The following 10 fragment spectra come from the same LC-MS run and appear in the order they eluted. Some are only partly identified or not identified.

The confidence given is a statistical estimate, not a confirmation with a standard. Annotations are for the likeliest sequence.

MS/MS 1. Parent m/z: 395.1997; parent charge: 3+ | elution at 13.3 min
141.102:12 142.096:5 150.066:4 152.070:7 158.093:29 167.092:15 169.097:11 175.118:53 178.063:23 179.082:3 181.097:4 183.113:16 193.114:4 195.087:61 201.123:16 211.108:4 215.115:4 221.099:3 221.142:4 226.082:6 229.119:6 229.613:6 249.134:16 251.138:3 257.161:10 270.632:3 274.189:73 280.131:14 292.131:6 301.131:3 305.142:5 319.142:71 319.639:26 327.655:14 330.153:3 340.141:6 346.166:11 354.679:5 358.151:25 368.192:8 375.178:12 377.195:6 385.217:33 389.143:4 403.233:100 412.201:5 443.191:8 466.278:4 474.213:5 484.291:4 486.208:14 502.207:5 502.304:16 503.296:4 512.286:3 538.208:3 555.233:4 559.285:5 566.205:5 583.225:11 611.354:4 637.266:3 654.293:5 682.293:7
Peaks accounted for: 175.118 = y1 +R, 274.189 = y2 +V, 403.233 = y3 +E, 502.304 = y4 +V, 195.087 = b2 +GH, 358.151 = b3 +Y, 486.208 = b4 +Q, 583.225 = b5 +N[Ammonia-loss], 682.293 = b6 +V, 158.093 = y1-NH3, 257.161 = y2-NH3, 385.217 = y3-H2O, 193.114 = y3-H2O^2+, 484.291 = y4-H2O, 340.141 = b3-H2O, 566.205 = b5-NH3, 167.092 = a2, 330.153 = a3, 555.233 = a5, 201.123 = internal VE-CO, 211.108 = internal VE-H2O, 226.082 = internal QN[Ammonia-loss], 229.119 = internal VE, 292.131 = internal YQ, 301.131 = internal HY, 389.143 = internal YQN[Ammonia-loss]
Call: GHYQN[Ammonia-loss]VVEVR - fair

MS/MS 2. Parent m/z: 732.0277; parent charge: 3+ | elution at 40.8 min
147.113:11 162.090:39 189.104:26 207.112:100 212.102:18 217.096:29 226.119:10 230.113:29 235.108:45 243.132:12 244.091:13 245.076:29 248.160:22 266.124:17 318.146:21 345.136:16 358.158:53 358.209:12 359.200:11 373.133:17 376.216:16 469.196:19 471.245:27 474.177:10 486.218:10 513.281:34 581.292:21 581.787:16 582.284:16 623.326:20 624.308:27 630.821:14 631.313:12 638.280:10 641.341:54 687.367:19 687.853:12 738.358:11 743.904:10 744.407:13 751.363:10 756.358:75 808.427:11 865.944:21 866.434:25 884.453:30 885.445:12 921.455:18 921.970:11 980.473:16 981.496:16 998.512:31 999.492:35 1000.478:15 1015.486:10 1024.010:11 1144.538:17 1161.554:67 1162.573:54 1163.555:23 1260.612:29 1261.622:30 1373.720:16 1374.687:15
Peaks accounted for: nothing assigned
Call: none found

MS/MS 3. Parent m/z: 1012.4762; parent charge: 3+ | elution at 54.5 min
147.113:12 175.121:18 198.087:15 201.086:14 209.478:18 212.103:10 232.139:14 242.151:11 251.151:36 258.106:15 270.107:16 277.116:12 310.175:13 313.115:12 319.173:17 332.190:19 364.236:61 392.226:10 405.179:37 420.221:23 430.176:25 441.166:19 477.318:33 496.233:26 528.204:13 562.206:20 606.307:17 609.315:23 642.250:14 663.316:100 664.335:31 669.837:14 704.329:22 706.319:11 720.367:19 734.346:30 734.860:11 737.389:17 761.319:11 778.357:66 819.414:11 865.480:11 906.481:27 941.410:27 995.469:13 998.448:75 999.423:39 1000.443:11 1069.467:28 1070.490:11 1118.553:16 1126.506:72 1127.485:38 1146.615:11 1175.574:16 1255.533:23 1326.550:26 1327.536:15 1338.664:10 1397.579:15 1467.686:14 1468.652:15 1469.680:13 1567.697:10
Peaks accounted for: 175.121 = y1 +R, 232.139 = y2 +G, 319.173 = y3 +S, 420.221 = y4 +T, 606.307 = y5 +W, 663.316 = y6 +G, 778.357 = y7 +N[Deamidated], 941.410 = y8 +Y, 998.448 = y9 +G, 1069.467 = y10 +A, 1126.506 = y11 +G, 1255.533 = y12 +E, 1326.550 = y13 +A, 1468.652 = y15 +AA, 1567.697 = y16 +V, 251.151 = b2 +IH, 364.236 = b3 +L, 477.318 = b4 +L, 906.481 = b8, 1118.553 = b10 +PD, 1175.574 = b11 +G, 1338.664 = b12 +Y, 669.837 = b12^2+, 1467.686 = b13 +E, 734.346 = b13^2+, 819.414 = b15^2+ +VA, 761.319 = y7-NH3, 201.086 = internal AE, 212.103 = internal NP, 242.151 = internal VAA, 270.107 = internal PDG, 430.176 = internal PSMN
Call: IHLLPSMNPDGYEVAAAEGAGYN[Deamidated]GWTSGR as its M+1 isotope - good
Chemical formula: C133H196N36O44S; Taxon: Homo sapiens

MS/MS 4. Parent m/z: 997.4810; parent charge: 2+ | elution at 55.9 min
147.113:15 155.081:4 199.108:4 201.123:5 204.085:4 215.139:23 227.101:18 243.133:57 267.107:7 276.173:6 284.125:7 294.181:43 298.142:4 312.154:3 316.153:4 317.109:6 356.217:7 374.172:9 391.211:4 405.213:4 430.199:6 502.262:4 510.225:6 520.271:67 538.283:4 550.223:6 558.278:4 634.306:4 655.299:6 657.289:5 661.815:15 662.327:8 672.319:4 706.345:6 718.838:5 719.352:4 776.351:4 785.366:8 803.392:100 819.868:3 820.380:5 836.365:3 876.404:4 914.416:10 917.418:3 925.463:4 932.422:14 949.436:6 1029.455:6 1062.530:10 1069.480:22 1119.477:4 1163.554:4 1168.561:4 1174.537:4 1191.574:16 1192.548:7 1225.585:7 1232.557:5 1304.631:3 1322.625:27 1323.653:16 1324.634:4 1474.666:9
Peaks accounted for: 147.113 = y1 +K, 294.181 = y2 +F, 520.271 = y4 +PE, 706.345 = y6 +GE, 803.392 = y7 +P, 932.422 = y8 +E, 1069.480 = y9 +H, 1168.561 = y10 +V, 1225.585 = y11 +G, 1322.625 = y12 +P, 661.815 = y12^2+, 718.838 = y13^2+ +N, 776.351 = y14^2+ +D, 819.868 = y15^2+ +S, 876.404 = y16^2+ +L, 243.133 = b2 +IE, 356.217 = b3 +L, 558.278 = b5 +SD, 672.319 = b6 +N, 925.463 = b9 +PGV, 1062.530 = b10 +H, 1191.574 = b11 +E, 1474.666 = b14 +PGE, 405.213 = y3-H2O, 502.262 = y4-H2O, 914.416 = y8-H2O, 1304.631 = y12-H2O, 655.299 = b6-NH3, 1174.537 = b11-NH3, 215.139 = a2, 155.081 = internal PG, 199.108 = internal EP-CO, 201.123 = internal LS, 227.101 = internal EP, 267.107 = internal HE, 284.125 = internal EPG, 317.109 = internal SDN, 374.172 = internal PEF, 391.211 = internal PGVH, 657.289 = internal PGEPEF
Call: IELSDNPGVHEPGEPEFK - firm
Chemical formula: C88H132N22O31; Precursor error: +2.3 ppm; Taxon: Homo sapiens

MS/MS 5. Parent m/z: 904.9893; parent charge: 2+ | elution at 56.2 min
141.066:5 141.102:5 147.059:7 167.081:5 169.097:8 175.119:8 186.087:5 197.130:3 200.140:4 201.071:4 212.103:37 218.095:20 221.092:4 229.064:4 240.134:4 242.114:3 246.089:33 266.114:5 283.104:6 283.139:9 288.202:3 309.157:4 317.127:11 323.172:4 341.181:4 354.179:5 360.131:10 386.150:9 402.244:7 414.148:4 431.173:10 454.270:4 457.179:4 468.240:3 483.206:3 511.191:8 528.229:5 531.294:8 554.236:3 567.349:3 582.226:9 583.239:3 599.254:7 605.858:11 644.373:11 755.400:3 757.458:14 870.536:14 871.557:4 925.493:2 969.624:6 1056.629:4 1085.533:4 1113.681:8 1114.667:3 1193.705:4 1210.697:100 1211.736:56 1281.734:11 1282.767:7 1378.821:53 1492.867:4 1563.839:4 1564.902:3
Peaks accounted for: 175.119 = y1 +R, 288.202 = y2 +L, 402.244 = y3 +N, 531.294 = y4 +E, 644.373 = y5 +L, 757.458 = y6 +L, 870.536 = y7 +I, 969.624 = y8 +V, 1056.629 = y9 +S, 1113.681 = y10 +G, 1210.697 = y11 +P, 605.858 = y11^2+, 1281.734 = y12 +A, 1378.821 = y13 +P, 1492.867 = y14 +N, 246.089 = b2 +AC[Propionamide], 317.127 = b3 +A, 431.173 = b4 +N, 528.229 = b5 +P, 599.254 = b6 +A, 1193.705 = y11-NH3, 414.148 = b4-NH3, 511.191 = b5-NH3, 582.226 = b6-NH3, 218.095 = a2, 141.102 = internal PA-CO, 169.097 = internal PA, 186.087 = internal AN, 212.103 = internal NP, 242.114 = internal PGS, 283.139 = internal ANP, 323.172 = internal PAPG, 341.181 = internal PGSV, 354.179 = internal ANPA, 360.131 = internal C[Propionamide]AN, 567.349 = internal PGSVIL
Call: AC[Propionamide]ANPAPGSVILLENLR - fair

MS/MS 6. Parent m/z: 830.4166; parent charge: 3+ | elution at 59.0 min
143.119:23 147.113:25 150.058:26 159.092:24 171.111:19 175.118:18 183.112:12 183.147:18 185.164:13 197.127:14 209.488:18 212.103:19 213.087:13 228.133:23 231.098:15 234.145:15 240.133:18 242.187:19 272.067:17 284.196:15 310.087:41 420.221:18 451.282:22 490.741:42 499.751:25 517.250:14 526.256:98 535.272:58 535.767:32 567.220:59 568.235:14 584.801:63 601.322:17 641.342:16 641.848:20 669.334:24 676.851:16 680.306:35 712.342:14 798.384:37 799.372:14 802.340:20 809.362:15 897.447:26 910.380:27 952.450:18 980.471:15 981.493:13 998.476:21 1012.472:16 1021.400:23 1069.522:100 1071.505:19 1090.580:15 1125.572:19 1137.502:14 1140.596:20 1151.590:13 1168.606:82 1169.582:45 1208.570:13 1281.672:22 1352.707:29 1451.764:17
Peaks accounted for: 150.058 = y1 +M, 310.087 = y2 +C[Carbamidomethyl], 567.220 = y4 +KE, 680.306 = y5 +L, 809.362 = y6 +E, 1208.570 = y10, 669.334 = b6, 798.384 = b7 +E, 897.447 = b8 +V, 998.476 = b9 +T, 499.751 = b9^2+, 1069.522 = b10 +A, 535.272 = b10^2+, 1168.606 = b11 +V, 584.801 = b11^2+, 1281.672 = b12 +L, 641.342 = b12^2+, 1352.707 = b13 +A, 676.851 = b13^2+, 1451.764 = b14 +V, 1090.580 = b20^2+, 980.471 = b9-H2O, 490.741 = b9-H2O^2+, 526.256 = b10-H2O^2+, 1151.590 = b11-NH3, 1140.596 = a11, 143.119 = internal AV-CO, 171.111 = internal AV, 212.103 = internal PN, 213.087 = internal TE-H2O, 228.133 = internal VQ, 231.098 = internal TE, 242.187 = internal LK, 284.196 = internal AVL, 641.848 = b12^2+ isotope
Call: SVRPNDEVTAVLAVQTELKEC[Carbamidomethyl]M - firm
Chemical formula: C104H177N29O37S2; Precursor error: -0.9 ppm; Taxon: Homo sapiens

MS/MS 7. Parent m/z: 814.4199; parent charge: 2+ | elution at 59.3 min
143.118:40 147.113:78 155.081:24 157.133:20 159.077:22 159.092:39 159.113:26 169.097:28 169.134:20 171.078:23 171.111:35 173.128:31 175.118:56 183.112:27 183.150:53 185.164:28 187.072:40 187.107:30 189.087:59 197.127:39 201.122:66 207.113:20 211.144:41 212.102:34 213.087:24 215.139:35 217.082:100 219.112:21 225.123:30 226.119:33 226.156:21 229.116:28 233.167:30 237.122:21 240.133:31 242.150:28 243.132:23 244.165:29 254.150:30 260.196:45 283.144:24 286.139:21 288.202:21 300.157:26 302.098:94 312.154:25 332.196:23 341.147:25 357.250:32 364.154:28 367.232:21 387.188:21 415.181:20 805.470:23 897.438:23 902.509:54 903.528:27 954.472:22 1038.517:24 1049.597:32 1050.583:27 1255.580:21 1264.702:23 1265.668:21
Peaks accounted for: 147.113 = y1 +K, 260.196 = y2 +L, 187.072 = b2 +GE, 302.098 = b3 +D, 415.181 = b4 +L, 159.077 = a2, 387.188 = a4
Call: GEDLFQEAHEVILK - tentative / PGGERESTQRLGGQR - speculative
The evidence is split between these peptides.

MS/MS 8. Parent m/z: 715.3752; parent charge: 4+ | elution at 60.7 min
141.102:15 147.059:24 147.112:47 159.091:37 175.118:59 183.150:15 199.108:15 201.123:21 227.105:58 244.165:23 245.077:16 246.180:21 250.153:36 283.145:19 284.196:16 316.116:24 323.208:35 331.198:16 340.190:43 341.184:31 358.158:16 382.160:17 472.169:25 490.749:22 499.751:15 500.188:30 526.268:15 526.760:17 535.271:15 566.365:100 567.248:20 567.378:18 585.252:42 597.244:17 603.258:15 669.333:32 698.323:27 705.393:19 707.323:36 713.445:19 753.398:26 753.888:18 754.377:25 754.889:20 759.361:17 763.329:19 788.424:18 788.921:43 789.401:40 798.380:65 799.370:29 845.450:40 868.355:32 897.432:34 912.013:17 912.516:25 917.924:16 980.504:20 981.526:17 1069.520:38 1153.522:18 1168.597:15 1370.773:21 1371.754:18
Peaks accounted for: 147.112 = y1 +K, 244.165 = y2 +P, 566.365 = y5 +PPK, 713.445 = y6 +F, 1370.773 = y13, 912.013 = y17^2+, 500.188 = b4, 597.244 = b5 +P, 868.355 = b7 +PC[Propionamide], 567.248 = b10^2+ +PAP, 912.516 = y17^2+ isotope
Call: THTC[Carbamidomethyl]PPC[Propionamide]PAPELLGGPSVFLFPPKPK - tentative

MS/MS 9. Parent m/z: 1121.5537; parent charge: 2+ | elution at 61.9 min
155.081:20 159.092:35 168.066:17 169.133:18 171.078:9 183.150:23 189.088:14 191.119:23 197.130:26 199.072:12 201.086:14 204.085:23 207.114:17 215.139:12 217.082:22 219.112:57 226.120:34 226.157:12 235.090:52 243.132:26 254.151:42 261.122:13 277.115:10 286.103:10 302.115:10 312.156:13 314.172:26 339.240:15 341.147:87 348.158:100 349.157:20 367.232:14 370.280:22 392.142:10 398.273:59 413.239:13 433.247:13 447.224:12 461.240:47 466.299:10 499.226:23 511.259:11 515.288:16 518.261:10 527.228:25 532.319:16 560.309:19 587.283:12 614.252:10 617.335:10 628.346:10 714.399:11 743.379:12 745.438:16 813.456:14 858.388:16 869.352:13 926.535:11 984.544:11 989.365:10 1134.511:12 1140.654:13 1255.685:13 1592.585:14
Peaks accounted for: 235.090 = y2 +SE, 398.273 = b4, 745.438 = b7 +PYS, 984.544 = b10 +PAA, 1140.654 = b12 +GV, 1255.685 = b13 +D, 628.346 = b13^2+, 217.082 = y2-H2O
Call: KVAVPYSPAAGVDFELESFSE - fair

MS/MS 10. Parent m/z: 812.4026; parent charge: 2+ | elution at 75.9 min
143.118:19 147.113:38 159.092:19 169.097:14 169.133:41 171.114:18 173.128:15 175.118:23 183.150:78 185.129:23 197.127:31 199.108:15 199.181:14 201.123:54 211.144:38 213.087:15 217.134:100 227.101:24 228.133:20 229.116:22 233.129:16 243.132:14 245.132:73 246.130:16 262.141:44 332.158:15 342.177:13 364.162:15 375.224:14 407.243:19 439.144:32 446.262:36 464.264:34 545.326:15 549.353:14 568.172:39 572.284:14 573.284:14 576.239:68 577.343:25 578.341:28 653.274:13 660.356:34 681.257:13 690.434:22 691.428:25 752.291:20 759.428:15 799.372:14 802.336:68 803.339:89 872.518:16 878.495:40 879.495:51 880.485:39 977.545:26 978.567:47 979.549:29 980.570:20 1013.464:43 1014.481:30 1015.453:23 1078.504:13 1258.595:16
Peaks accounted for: 147.113 = y1 +K, 262.141 = y2 +D, 375.224 = y3 +L, 446.262 = y4 +A, 545.326 = y5 +V, 660.356 = y6 +D, 759.428 = y7 +V, 872.518 = y8 +L, 229.116 = b2 +DL, 439.144 = b4 +AD[Cation:Al], 681.257 = b6 +EL, 752.291 = b7 +A, 201.123 = a2, 653.274 = a6
Call: DLADELALVDVALDK with an aluminium ion in place of three protons (+23.958 Da); the site is not settled - good
Taxon: Homo sapiens

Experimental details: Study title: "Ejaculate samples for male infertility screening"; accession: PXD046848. This sample is of Homo sapiens origin. The study compares the proteome of whole ejaculate with the proteomes of seminal plasma and spermatozoa separated from the same ejaculate. The aim is to judge whether ejaculate can serve as a simple specimen for protein markers of male fertility. Semen came from three healthy normozoospermic fertile donors; each fraction was measured by label-free shotgun proteomics with technical replicate injections. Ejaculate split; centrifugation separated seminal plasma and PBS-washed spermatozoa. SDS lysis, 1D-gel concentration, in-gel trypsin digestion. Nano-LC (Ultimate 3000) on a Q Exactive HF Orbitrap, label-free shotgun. Sample details: material: whole ejaculate; clinical group: healthy normozoospermic fertile. The protease used was trypsin. Instrument used: Q Exactive HF.